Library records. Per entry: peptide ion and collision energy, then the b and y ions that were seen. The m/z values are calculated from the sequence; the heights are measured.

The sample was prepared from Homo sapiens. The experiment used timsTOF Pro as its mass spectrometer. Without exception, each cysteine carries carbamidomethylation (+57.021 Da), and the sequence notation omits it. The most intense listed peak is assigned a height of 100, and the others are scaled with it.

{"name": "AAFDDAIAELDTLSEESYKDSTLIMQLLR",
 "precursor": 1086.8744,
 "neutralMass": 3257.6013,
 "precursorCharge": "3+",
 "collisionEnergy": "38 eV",
 "msms": [[288.203, 23, "y2"], [290.150, 22, "b3"], [401.287, 16, "y3"], [405.177, 22, "b4"], [520.204, 45, "b5"], [529.346, 18, "y4"], [591.241, 75, "b6"], [659.382, 14, "y11^2"], [660.386, 16, "y5"], [704.325, 100, "b7"], [740.913, 13, "y12^2"], [773.470, 21, "y6"], [775.362, 53, "b8"], [784.429, 12, "y13^2"], [848.951, 8, "y14^2"], [886.554, 19, "y7"], [904.405, 37, "b9"], [913.472, 11, "y15^2"], [956.988, 21, "y16^2"], [987.602, 12, "y8"], [1013.530, 11, "y17^2"], [1017.489, 23, "b10"], [1064.054, 15, "y18^2"], [1074.634, 2, "y9"], [1092.995, 9, "b20^2"], [1121.567, 28, "y19^2"], [1132.516, 13, "b11"], [1136.511, 16, "b21^2"], [1178.109, 39, "y20^2"], [1187.034, 8, "b22^2"], [1189.661, 2, "y10"], [1233.563, 11, "b12"], [1242.630, 42, "y21^2"], [1243.577, 11, "b23^2"], [1278.149, 97, "y22^2"], [1300.119, 6, "b24^2"], [1317.756, 2, "y11"], [1334.691, 62, "y23^2"], [1346.647, 15, "b13"], [1365.639, 12, "b25^2"], [1370.210, 25, "y24^2"], [1427.723, 21, "y25^2"], [1429.668, 13, "b26^2"], [1433.679, 2, "b14"], [1480.819, 6, "y12"], [1485.237, 25, "y26^2"], [1486.210, 8, "b27^2"], [1542.752, 12, "b28^2"], [1558.771, 11, "y27^2"], [1691.765, 5, "b16"], [1696.894, 2, "y14"]]}

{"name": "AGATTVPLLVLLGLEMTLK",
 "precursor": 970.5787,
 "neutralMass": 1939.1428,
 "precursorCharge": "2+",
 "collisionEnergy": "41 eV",
 "msms": [[301.151, 64, "b4"], [402.198, 94, "b5"], [501.267, 100, "b6"], [598.320, 58, "b7"], [621.328, 13, "y5"], [791.433, 40, "y7"], [904.517, 83, "y8"], [1017.601, 83, "y9"], [1036.640, 42, "b11"], [1116.670, 12, "y10"], [1229.754, 13, "y11"], [1342.838, 42, "y12"], [1439.891, 78, "y13"], [1448.872, 54, "b15"], [1538.959, 47, "y14"], [1640.007, 44, "y15"]]}

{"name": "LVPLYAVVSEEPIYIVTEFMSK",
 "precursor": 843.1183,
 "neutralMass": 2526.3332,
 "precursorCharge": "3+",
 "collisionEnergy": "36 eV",
 "msms": [[234.145, 38, "y2"], [365.185, 43, "y3"], [421.210, 50, "y7^2"], [423.297, 35, "b4"], [512.254, 46, "y4"], [559.284, 58, "y9^2"], [586.360, 26, "b5"], [641.296, 53, "y5"], [657.397, 62, "b6"], [664.352, 100, "y11^2"], [742.344, 49, "y6"], [756.465, 88, "b7"], [841.412, 70, "y7"], [855.534, 21, "b8"], [942.566, 80, "b9"], [954.496, 59, "y8"], [971.498, 9, "y17^2"], [1053.029, 38, "y18^2"], [1071.609, 21, "b10"], [1117.560, 69, "y9"], [1158.098, 43, "y20^2"], [1200.651, 53, "b11"], [1230.644, 43, "y10"], [1297.704, 12, "b12"], [1327.697, 49, "y11"], [1410.788, 9, "b13"], [1456.739, 31, "y12"], [1573.851, 32, "b14"], [1585.782, 9, "y13"], [1672.814, 31, "y14"]]}

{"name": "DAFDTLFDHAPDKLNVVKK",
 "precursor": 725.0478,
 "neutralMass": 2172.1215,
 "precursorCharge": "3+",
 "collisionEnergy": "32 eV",
 "msms": [[334.140, 51, "b3"], [374.276, 21, "y3"], [449.167, 85, "b4"], [550.214, 42, "b5"], [587.388, 23, "y5"], [624.875, 87, "y11^2"], [663.298, 48, "b6"], [682.388, 46, "y12^2"], [755.922, 71, "y13^2"], [812.464, 45, "y14^2"], [862.988, 100, "y15^2"], [920.502, 12, "y16^2"], [994.036, 12, "y17^2"], [1111.683, 42, "y10"]]}